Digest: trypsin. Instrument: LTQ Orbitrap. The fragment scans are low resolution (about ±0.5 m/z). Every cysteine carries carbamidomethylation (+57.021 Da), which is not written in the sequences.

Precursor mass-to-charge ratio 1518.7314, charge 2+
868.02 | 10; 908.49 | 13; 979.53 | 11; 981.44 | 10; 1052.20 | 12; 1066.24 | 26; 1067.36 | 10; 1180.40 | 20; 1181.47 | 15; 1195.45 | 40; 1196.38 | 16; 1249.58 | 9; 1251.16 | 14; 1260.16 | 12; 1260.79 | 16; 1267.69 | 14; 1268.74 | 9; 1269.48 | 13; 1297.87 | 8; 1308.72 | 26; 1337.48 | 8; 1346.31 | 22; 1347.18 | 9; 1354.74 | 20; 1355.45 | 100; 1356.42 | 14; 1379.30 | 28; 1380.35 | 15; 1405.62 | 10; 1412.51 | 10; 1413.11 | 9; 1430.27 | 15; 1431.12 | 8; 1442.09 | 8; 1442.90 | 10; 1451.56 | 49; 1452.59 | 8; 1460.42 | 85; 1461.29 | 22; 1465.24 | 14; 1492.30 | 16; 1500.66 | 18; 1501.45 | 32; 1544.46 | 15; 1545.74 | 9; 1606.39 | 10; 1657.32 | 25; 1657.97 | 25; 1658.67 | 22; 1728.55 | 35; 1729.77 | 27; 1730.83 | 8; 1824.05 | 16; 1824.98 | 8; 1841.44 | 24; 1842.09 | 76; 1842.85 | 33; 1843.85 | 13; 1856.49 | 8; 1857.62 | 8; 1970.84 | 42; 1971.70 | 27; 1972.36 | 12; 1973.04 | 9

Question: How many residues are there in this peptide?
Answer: Its length is 29 residues.

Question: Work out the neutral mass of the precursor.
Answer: The m/z less the proton mass (1.00728), all multiplied by 2, is 3035.448 Da.

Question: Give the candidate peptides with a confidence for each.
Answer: {"IVTSTYKGGTGDSYNLAIESACTFGDPIV": "confident, 99%"}

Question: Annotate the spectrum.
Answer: {"b26++": 1355.45, "b28++": 1460.42, "b19": 1970.84, "y11": 1195.45, "b17": 1728.55, "y13": 1379.30, "y10": 1066.24, "b12": 1180.40, "y14": 1492.30, "y11 iso1": 1196.38, "y13 iso1": 1380.35, "b15": 1544.46, "b12 iso1": 1181.47, "y15": 1606.39, "b14-H2O or y27++": 1412.51, "y10 iso1": 1067.36, "y17 iso1": 1857.62, "y17": 1856.49}

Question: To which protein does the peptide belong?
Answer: Cathepsin Z (Ctsz, Q9WUU7), residues 278 to 306.